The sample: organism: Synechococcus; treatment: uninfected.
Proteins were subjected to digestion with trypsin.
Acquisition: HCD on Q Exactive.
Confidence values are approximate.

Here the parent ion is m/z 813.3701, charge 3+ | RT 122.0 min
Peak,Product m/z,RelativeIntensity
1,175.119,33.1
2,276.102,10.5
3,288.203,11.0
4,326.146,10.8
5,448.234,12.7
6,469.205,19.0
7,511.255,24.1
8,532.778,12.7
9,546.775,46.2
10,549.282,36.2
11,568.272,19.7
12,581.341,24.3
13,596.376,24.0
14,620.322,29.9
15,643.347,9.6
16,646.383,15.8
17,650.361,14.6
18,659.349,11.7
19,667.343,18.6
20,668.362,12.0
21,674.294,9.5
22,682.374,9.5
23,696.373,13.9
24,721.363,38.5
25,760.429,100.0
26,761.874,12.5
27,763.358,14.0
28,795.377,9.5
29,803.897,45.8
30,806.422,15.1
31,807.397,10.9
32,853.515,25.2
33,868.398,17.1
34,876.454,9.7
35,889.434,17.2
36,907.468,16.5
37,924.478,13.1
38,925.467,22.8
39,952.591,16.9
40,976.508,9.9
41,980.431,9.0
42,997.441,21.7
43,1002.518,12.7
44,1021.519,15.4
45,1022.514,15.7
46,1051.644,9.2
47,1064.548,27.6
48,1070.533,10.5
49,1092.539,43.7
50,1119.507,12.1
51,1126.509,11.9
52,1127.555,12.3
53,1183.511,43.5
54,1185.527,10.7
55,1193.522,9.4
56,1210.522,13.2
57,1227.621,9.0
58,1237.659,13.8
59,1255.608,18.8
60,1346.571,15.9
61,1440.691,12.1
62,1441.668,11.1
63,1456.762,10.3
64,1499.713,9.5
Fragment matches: y1 at 175.119; y2 at 288.203; y3 at 448.234; y4 at 549.282; y5 at 620.322; y6 at 721.363; y7 at 868.398; y8 at 997.441; y10 at 1183.511; y11 at 1346.571; b5 at 581.341; b6 at 696.373; b9 at 907.468; b10 at 1021.519; b10++ at 511.255; b11 at 1092.539; b11++ at 546.775; b12 at 1255.608; b14 at 1441.668; y8-NH3 at 980.431; y10-CH4SO at 1119.507; a11 at 1064.548; int. PGGN at 326.146; b10 M+1 at 1022.514
Candidate: RPDVIS[Formyl]PGGNAYGEEM[Oxidation]TATC[Carbamidomethyl]LR
Match confidence: 0.65
Observed mass: 2437.088 Da